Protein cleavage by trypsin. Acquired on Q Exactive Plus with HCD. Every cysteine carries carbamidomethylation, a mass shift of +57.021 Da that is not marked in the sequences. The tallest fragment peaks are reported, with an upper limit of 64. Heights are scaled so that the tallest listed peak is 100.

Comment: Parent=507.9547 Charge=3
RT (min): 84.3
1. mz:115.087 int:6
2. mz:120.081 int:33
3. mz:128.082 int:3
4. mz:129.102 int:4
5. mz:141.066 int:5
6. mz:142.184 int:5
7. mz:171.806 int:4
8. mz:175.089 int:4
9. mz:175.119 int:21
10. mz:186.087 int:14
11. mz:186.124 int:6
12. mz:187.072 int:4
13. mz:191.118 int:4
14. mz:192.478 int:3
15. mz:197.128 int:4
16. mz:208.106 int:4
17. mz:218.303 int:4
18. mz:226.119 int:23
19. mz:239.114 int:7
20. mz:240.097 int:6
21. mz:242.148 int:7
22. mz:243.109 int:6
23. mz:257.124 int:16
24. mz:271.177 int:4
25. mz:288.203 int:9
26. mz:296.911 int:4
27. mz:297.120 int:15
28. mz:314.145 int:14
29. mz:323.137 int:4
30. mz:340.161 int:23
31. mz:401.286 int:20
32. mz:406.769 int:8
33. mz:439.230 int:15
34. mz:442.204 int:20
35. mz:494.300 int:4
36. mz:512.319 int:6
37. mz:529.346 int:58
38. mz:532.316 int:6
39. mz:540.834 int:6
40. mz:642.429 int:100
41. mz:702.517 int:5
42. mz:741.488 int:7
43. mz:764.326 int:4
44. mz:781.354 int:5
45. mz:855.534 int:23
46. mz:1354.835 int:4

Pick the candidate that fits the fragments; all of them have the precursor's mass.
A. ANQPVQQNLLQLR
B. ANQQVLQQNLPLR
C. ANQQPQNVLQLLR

Option C: ANQQPQNVLQLLR.

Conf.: 99%
Fragment assignments: 175.119 -> y1, 186.087 -> b2, 226.119 -> QP internal, 242.148 -> LQ internal, 243.109 -> NQ internal, 257.124 -> QQ internal, 271.177 -> y2-NH3, 288.203 -> y2, 297.120 -> b3-NH3, 314.145 -> b3, 340.161 -> PQN internal, 401.286 -> y3, 439.230 -> PQNV internal, 442.204 -> b4, 512.319 -> y4-NH3, 529.346 -> y4, 532.316 -> y9-NH3²⁺, 540.834 -> y9²⁺, 642.429 -> y5, 764.326 -> b7-NH3, 781.354 -> b7, 855.534 -> y7